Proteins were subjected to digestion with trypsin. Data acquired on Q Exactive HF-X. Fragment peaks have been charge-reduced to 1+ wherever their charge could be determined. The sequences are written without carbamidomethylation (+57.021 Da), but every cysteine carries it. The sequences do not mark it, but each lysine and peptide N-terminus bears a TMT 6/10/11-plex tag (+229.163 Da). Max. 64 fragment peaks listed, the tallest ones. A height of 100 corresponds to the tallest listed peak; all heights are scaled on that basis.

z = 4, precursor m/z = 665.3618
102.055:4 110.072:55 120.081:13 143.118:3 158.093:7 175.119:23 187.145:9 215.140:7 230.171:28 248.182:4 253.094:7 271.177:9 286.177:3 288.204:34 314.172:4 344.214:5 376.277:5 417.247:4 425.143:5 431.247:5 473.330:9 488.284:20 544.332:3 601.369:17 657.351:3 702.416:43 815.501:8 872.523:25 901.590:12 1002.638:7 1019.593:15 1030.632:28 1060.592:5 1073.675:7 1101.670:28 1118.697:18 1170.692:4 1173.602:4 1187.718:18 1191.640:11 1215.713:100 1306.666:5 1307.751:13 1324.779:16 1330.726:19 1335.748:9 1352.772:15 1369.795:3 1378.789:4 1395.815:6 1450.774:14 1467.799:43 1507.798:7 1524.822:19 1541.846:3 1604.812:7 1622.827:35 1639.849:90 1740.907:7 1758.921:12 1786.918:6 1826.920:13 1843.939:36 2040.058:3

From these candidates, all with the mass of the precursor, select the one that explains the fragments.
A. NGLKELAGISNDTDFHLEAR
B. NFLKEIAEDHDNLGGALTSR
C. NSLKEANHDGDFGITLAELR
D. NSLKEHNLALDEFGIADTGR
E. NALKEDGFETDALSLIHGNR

Option C: NSLKEANHDGDFGITLAELR. b and y ion matches: 3 for A, 3 for B, 24 for C, 7 for D and 2 for E.

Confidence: 99%
Ion assignments: imm. E at 102.055; imm. H at 110.072; imm. F at 120.081; y1-NH3 at 158.093; y1 at 175.119; int IT-CO at 187.145; int IT at 215.140; cleaved tag at 230.171; int HD at 253.094; y2-NH3 at 271.177; int TLA at 286.177; y2 at 288.204; int LAE at 314.172; b1 at 344.214; y3 at 417.247; int HDGD at 425.143; b2 at 431.247; y4 at 488.284; b3 at 544.332; y5 at 601.369; y6 at 702.416; y7 at 815.501; y8 at 872.523; b4 at 901.590; a5 at 1002.638; y9 at 1019.593; b5 at 1030.632; a6 at 1073.675; b6 at 1101.670; a7 at 1187.718; y11 at 1191.640; b7 at 1215.713; y12 at 1306.666; a8 at 1324.779; b8-NH3 at 1335.748; b8 at 1352.772; b9-NH3 at 1450.774; b9 at 1467.799; b10-NH3 at 1507.798; b10 at 1524.822; b11-NH3 at 1622.827; b11 at 1639.849; a12 at 1758.921; b12 at 1786.918; b13-NH3 at 1826.920; b13 at 1843.939; b15-H2O at 2040.058